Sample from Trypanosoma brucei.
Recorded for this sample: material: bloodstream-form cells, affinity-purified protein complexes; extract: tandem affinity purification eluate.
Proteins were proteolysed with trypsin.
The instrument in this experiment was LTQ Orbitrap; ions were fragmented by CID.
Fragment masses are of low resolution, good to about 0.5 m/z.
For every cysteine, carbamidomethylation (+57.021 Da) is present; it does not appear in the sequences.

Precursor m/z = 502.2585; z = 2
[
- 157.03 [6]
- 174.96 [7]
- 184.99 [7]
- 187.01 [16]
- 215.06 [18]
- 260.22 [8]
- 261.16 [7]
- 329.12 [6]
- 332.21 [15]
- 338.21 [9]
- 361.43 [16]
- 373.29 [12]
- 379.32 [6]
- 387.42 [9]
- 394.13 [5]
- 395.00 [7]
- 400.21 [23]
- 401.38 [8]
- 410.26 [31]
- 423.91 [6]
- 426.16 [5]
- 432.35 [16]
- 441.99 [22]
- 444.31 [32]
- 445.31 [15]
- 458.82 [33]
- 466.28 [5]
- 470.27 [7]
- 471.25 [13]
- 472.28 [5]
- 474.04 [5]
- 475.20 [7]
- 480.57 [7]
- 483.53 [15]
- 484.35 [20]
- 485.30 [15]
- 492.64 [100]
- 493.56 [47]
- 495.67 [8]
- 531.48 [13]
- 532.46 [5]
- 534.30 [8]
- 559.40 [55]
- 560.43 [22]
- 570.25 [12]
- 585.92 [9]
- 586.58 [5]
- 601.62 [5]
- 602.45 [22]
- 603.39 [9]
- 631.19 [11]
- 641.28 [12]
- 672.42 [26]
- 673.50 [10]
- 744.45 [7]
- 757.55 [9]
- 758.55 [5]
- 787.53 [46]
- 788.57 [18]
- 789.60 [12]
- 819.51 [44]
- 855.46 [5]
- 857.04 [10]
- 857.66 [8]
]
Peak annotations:
- y3 +PEK, 373.29
- y4 +A, 444.31
- y5 +D, 559.40
- y6 +L, 672.42
- y7 +F, 819.51
- y7++, 410.26
- y8++ +P, 458.82
- b3 +SPF, 332.21
- y5 iso1, 560.43
- y6 iso1, 673.50
Likeliest peptide: SPFLDAPEK
ID confidence: 99%
Mass error: +0.2 ppm
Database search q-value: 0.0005
Protein: protein-serine/threonine phosphatase (Tb05.30H13.1000, Q57V97)
Species: Trypanosoma brucei
Measured neutral mass: 1002.502 Da